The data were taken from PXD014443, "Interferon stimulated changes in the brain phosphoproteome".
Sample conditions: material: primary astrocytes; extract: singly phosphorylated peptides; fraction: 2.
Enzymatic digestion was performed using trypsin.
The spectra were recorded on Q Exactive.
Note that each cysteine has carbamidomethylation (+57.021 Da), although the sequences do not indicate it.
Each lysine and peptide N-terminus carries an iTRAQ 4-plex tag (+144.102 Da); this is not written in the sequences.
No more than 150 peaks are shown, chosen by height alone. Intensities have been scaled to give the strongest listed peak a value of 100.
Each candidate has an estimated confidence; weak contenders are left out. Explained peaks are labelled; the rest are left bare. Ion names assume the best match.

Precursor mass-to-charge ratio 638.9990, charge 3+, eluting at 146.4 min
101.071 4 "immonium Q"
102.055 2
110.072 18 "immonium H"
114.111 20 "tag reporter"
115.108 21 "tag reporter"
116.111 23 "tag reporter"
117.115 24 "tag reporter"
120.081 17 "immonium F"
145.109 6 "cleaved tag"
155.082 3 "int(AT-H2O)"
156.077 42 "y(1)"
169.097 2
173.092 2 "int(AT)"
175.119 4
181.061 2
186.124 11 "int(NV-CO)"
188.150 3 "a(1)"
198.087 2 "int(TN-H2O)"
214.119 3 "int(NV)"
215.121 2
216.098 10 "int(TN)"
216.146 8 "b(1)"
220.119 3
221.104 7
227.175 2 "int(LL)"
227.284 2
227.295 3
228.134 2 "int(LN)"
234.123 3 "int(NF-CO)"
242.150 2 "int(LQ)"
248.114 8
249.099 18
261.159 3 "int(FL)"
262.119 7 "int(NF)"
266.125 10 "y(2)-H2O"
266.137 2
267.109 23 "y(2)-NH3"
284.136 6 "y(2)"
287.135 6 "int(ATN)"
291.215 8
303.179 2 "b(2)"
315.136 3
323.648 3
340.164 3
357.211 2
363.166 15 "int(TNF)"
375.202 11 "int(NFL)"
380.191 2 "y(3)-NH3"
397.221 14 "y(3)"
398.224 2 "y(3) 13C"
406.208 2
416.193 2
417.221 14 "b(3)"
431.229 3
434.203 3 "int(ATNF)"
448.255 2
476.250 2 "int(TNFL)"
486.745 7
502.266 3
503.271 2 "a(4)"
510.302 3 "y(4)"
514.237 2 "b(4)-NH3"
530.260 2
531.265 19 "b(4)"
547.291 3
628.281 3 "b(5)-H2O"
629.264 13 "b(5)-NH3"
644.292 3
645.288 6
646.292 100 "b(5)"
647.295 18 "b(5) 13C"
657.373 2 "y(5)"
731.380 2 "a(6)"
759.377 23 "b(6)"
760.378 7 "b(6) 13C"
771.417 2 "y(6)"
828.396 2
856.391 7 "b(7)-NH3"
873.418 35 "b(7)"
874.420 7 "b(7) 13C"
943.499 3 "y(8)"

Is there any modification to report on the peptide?
No, there is none to report.

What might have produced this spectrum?
* ASNNDLNVATNFLLQH (99%)

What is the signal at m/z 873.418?
m/z 873.418 is identified as b(7), representing the first 7 residues (ASNNDLN), charge 1+.

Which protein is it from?
Ubiquitin-associated domain-containing protein 2 (Ubac2, Q8R1K1), residues 330 to 345.

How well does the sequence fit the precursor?
Referenced to the computed m/z of 638.9979, the error is +1.8 ppm.

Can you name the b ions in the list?
b1, b2, b3, b4, b5, b6 and b7.